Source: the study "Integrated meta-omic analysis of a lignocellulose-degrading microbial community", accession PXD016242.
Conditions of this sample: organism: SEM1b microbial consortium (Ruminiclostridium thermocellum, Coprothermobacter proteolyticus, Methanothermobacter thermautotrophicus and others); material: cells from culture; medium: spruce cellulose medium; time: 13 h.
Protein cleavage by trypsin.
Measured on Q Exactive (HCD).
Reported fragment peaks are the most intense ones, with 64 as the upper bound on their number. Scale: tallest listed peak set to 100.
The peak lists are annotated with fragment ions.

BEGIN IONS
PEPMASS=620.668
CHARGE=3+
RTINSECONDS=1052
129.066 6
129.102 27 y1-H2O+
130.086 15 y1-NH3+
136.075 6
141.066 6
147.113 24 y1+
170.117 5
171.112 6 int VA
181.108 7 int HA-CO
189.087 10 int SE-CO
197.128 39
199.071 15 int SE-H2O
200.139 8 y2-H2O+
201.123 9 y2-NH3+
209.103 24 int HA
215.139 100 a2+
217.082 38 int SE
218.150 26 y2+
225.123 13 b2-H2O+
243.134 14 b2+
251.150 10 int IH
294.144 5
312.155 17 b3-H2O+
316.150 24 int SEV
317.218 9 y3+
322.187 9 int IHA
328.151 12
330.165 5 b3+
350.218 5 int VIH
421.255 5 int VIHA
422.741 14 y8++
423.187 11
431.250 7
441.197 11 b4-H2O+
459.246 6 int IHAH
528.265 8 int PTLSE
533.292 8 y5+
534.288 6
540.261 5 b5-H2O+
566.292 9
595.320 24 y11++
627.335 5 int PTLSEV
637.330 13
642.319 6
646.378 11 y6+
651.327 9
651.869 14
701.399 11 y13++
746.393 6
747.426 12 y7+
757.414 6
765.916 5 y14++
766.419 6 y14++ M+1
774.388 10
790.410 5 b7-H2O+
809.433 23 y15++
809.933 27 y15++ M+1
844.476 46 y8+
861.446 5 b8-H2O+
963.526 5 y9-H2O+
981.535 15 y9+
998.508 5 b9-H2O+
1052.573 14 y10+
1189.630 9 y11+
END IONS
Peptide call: ELSEVIHAHPTLSEVAK, confident, 99%
Mods: none; Bond coverage: 13 of 16; Source protein: Dihydrolipoyl dehydrogenase (lpdA, B5Y9P9); Protein positions: 424-440; Order taken from the database: E1-L2, V5-I6, S13-E14